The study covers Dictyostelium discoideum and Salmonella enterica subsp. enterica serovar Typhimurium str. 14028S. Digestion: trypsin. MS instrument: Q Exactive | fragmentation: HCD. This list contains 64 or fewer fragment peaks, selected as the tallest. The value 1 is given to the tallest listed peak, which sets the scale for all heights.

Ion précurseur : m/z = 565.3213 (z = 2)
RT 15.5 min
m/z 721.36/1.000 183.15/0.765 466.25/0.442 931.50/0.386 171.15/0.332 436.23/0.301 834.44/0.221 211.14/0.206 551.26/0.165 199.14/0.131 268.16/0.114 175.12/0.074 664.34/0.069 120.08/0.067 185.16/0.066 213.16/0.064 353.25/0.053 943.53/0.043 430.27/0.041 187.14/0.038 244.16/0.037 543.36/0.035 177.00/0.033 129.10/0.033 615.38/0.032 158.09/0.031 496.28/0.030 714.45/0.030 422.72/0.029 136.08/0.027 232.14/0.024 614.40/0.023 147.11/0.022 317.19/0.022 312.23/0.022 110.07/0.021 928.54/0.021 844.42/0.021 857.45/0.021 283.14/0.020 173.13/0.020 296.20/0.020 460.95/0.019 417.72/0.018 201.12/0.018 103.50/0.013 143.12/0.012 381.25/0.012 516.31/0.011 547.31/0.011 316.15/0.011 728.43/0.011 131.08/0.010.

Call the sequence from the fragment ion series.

Precursor (2+) at m/z 565.3213: neutral mass 1128.628 Da.

From a start of water plus a proton (19.018), the y ions read from the C-terminal end:
y1 175.12: +156.10 = R
y2 232.14: +57.02 = G
y4 436.23: +204.09 = possibly F + G
y5 551.26: +115.03 = a mass that would fit D
y6 664.34: +113.08 = L/I
y7 721.36: +57.02 = G
y8 834.44: +113.08 = L/I
y9 931.50: +97.06 = P
Mass difference, last y ion to MH+: 198.14 = a mass that would fit V + V

b series, N-terminal end first, starting from the mass of a proton (1.007):
b2 199.14: +198.13 = a mass that would fit V + V
b3 296.20: +97.06 = P

That gives [gap 198.13]PLGL[gap 115.03][gap 204.09]GR; these steps do not settle the rest. Each L may be isoleucine.

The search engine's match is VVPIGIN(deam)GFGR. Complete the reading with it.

- VV: calculated 198.137, observed 198.13
- N(deam): calculated 115.027, observed 115.03
- GF: calculated 204.090, observed 204.09
Its calculated mass is 1128.629 Da, and the precursor gives 1128.628.

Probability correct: 99%
Peak labels:
* 120.08 = immonium F
* 158.09 = y1-NH3+
* 171.15 = a2+
* 175.12 = y1+
* 183.15 = internal-PI-CO
* 199.14 = b2+
* 211.14 = internal-PI
* 232.14 = y2+
* 268.16 = internal-PIG
* 296.20 = b3+
* 381.25 = internal-PIGI
* 417.72 = y8++
* 436.23 = y4+
* 466.25 = y9++
* 496.28 = internal-PIGIN(deam)
* 551.26 = y5+
* 664.34 = y6+
* 721.36 = y7+
* 834.44 = y8+
* 931.50 = y9+